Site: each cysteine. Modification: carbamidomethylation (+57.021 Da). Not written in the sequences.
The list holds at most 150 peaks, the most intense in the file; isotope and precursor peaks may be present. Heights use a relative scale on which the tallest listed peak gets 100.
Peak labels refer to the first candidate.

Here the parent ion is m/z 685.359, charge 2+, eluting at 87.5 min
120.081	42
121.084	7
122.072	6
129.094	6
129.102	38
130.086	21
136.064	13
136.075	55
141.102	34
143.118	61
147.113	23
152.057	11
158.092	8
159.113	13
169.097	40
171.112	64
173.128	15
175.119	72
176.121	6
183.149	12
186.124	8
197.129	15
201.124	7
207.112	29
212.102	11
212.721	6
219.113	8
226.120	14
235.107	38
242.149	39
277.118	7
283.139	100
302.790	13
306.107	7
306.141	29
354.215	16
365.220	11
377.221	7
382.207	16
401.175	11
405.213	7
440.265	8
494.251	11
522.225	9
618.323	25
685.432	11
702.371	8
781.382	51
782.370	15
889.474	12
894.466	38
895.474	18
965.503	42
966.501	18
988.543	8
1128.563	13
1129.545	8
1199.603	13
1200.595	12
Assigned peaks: Imm-Y = 136.08; a2 = 143.12; y1-NH3 = 158.09; b2 = 171.11; int SL-CO = 173.13; y1 = 175.12; y1 iso1 = 176.12; int SL = 201.12; int AY-CO = 207.11; int AY = 235.11; b3 = 242.15; a4 = 377.22; y3-NH3 = 401.18; b4 = 405.21; y5 = 618.32; y6 = 781.38; y7 = 894.47; y7 iso1 = 895.47; y8 = 965.50; y8 iso1 = 966.50; y9 = 1128.56; y10 = 1199.60
Leading candidate: AVAYALYSLQDR
ID confidence: near certain, 99%
PTMs: none | Calculated mass: 1368.7038 Da | Intensity explained: 50% | Taxon: Proteus mirabilis | Neutral mass: 1368.703 Da

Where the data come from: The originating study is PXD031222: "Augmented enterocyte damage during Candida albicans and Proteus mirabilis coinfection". Organisms in this study: Candida albicans and Proteus mirabilis HI4320. Digestion enzyme: trypsin. Analysis was carried out on Q Exactive HF.